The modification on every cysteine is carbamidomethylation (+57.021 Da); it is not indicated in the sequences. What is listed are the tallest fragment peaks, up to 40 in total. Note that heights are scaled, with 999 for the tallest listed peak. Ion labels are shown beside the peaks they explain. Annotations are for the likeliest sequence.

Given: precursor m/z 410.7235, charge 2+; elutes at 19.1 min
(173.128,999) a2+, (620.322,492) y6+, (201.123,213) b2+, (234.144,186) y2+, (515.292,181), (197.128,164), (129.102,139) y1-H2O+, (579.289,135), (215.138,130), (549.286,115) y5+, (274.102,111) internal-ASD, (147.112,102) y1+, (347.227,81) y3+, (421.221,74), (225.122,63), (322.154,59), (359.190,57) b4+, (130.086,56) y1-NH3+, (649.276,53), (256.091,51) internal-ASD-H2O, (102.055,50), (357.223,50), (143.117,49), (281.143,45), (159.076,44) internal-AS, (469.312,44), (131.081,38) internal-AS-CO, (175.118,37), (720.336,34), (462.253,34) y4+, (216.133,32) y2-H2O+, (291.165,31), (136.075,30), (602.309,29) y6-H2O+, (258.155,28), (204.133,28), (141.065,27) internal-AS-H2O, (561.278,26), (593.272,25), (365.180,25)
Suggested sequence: SLASDISK (confidence 0.99)
Modified residues: none; Precursor mass error: -1.6 ppm; Share of listed intensity explained: 67%; Cleavages seen: 6 of 7; Protein match: Supervillin-like isoform X1 (LOC116289420, A0A6P8H731)

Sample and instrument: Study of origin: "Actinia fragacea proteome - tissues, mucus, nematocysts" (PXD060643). The sample under study is from Actinia fragacea. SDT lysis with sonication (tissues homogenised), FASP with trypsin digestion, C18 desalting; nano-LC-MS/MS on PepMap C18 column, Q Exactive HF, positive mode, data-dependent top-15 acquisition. The sample: extract: SDT buffer protein extract, trypsin digest. Proteins were cut into peptides with trypsin. Spectra were acquired by HCD fragmentation; the instrument was Q Exactive HF.